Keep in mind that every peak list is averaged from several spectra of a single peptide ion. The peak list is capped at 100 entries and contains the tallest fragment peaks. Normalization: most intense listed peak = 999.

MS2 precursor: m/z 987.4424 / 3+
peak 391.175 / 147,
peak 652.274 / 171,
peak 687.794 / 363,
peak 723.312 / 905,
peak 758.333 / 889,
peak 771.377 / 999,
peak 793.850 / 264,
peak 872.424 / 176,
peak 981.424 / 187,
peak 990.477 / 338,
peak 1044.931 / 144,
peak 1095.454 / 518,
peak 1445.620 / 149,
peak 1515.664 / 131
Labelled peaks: y3 391.175, y7 771.377, y8 872.424, y14 1515.664, y14²⁺ 758.333, y15²⁺ 793.850, b13²⁺ 652.274, b14²⁺ 687.794, b15 1445.620, b15²⁺ 723.312, b21²⁺ 1044.931, b22²⁺ 1095.454, p-H2O³⁺ 981.424
Peptide call: AAEEKPSSGTESEAAPSTNDETPPSVEDK
Match confidence: tentative, 60%

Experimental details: Sample species: Zea mays. Ions fragmented via CID.